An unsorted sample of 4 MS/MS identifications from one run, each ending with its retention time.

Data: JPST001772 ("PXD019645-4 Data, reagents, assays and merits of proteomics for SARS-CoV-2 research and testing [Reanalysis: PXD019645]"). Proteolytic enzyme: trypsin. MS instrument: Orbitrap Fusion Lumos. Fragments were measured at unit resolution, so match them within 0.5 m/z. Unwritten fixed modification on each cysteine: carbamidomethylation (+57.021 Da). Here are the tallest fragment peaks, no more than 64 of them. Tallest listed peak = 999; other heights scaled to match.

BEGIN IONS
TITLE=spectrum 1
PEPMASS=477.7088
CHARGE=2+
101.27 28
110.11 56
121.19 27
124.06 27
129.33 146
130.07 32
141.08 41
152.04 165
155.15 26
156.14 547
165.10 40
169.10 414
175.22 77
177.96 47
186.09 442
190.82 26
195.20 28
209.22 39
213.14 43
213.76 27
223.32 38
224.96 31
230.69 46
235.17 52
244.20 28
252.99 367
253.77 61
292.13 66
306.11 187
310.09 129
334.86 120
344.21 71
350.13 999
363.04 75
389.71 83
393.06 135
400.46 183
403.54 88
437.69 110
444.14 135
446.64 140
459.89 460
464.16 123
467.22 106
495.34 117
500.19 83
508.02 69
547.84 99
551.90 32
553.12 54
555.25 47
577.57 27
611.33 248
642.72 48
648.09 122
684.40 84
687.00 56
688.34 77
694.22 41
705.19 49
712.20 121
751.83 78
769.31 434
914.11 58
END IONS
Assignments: 156.14 (y1), 252.99 (y2), 350.13 (y3), 464.16 (y4), 611.33 (y5), 306.11 (y5 2+), 712.20 (y6), 769.31 (y7), 186.09 (b2), 344.21 (b4), 235.17 (y2-H2O), 694.22 (y6-H2O), 169.10 (b2-NH3), 224.96 (b3-H2O), 684.40 (b7-H2O), 110.11 (Imm-H)
Plausible peptides:
#1 GQGTM(+15.99)NPPH (99%)
RT: 2.6 min

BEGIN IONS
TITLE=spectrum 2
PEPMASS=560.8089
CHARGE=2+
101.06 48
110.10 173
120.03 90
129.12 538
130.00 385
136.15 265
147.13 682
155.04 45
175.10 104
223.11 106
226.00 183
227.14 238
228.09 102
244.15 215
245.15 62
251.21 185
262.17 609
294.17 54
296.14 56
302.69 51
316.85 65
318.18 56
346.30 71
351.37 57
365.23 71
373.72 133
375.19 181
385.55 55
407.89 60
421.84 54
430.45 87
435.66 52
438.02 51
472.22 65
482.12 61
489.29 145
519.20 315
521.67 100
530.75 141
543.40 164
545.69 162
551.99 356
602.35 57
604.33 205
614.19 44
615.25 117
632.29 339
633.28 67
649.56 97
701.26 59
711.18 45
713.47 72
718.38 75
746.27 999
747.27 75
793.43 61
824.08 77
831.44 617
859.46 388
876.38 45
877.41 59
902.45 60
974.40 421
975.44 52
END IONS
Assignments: 147.13 (y1), 262.17 (y2), 375.19 (y3), 489.29 (y4), 602.35 (y5), 877.41 (y7), 244.15 (b2), 519.20 (b4), 632.29 (b5), 746.27 (b6), 373.72 (b6 2+), 859.46 (b7), 974.40 (b8), 129.12 (y1-H2O), 472.22 (y4-NH3), 226.00 (b2-H2O), 227.14 (b2-NH3), 615.25 (b5-NH3), 604.33 (a5), 718.38 (a6), 430.45 (b7 2+ or y7-H2O 2+), 551.99 (parent-H2O 2+), 120.03 (Imm-F), 633.28 (b5 isotope), 747.27 (b6 isotope), 975.44 (b8 isotope)
Plausible peptides:
#1 SRFQLNLDK (99%)
RT: 6.9 min

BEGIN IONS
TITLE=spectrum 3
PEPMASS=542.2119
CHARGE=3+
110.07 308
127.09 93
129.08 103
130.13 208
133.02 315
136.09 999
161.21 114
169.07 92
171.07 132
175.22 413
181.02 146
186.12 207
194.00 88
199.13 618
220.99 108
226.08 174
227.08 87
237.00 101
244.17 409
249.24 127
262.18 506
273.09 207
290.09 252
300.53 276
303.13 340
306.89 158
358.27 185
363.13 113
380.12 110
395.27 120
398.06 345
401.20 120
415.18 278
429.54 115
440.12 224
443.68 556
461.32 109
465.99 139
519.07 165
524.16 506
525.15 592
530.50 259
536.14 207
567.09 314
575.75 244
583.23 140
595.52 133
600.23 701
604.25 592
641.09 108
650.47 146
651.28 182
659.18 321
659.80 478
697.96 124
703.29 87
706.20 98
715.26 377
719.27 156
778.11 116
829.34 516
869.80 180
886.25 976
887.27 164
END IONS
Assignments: 175.22 (y1), 303.13 (y2), 440.12 (y3), 600.23 (y4), 715.26 (y5), 358.27 (y5 2+), 829.34 (y6), 415.18 (y6 2+), 886.25 (y7), 443.68 (y7 2+), 525.15 (y8 2+), 575.75 (y9 2+), 604.25 (y10 2+), 290.09 (b2), 583.23 (y4-NH3), 133.02 (a1), 262.18 (a2), 110.07 (Imm-H), 136.09 (Imm-Y), 887.27 (y7 isotope)
Plausible peptides:
#1 CEQGTYGNDCHQR (99%)
RT: 2.5 min

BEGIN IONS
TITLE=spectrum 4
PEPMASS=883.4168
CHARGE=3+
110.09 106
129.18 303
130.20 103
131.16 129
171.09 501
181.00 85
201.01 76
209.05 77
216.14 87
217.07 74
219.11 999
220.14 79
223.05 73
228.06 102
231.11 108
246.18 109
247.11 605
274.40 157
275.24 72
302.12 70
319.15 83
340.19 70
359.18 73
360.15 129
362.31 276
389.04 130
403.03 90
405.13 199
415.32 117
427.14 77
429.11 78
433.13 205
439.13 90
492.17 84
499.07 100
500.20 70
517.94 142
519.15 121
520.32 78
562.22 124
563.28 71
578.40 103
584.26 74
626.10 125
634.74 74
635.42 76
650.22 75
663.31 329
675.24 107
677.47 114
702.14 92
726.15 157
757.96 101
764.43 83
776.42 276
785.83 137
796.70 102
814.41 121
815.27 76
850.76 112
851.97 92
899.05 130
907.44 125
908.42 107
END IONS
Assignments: 362.31 (y3), 433.13 (y4), 562.22 (y5), 663.31 (y6), 776.42 (y7), 907.44 (y8), 850.76 (y15 2+), 247.11 (b2), 360.15 (b3), 757.96 (b13 2+), 814.41 (b14 2+), 219.11 (a2), 110.09 (Imm-H)
Plausible peptides:
#1 DMLCEDLAHATEQLNMLTEASKK (99%)
RT: 14.7 min